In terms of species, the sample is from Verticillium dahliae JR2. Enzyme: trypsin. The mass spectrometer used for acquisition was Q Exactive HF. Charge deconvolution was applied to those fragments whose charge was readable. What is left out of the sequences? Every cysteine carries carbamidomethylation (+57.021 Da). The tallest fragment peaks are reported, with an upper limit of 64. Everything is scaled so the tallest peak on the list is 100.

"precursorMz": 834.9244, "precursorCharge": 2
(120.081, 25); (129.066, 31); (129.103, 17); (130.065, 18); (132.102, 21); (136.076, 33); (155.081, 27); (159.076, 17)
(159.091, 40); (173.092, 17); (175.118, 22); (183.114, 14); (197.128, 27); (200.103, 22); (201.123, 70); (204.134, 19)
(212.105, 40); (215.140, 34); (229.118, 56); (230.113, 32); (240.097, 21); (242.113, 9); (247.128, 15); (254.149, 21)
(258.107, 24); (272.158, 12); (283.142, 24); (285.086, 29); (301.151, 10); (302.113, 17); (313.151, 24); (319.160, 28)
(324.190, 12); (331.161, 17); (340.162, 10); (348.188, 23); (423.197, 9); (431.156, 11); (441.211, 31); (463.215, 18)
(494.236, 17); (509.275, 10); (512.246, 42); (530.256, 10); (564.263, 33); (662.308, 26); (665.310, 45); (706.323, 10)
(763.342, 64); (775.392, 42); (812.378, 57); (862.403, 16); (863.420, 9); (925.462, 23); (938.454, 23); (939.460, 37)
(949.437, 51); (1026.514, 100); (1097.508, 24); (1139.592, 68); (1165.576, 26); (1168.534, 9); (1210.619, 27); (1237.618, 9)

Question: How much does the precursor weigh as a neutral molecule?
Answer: It comes to 1667.834 Da, via (m/z − 1.00728) × 2.

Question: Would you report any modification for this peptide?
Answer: No modification to report.

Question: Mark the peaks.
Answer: y9 = 1026.514; y10 = 1139.592; y7 = 812.378; y6 = 665.310; b7-H2O = 512.246; int(GAT-H2O) = 212.105; y5 = 564.263; int(GAT) = 230.113; b6-H2O = 441.211; b2 = 129.066; imm. F = 120.081; b4-H2O = 283.142; y3 = 348.188; y8 = 925.462; b3 = 200.103; y4 = 463.215; y1-H2O = 129.103; y3-NH3 = 331.161; b7 = 530.256; b4 = 301.151; b5-H2O = 340.162

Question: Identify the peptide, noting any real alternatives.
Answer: AGATGTAITLFTTDNSK (very strong, 99%)

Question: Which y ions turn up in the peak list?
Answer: y3, y4, y5, y6, y7, y8, y9 and y10.

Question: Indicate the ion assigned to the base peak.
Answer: The peak at m/z 1026.514 is the ion y9, which here means the last 9 residues (TLFTTDNSK), charge 1+.

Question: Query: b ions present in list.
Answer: b2, b3, b4 and b7.

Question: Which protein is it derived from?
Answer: RNA helicase (BJF96_g1874, A0A2J8EDI3), residues 480 to 496.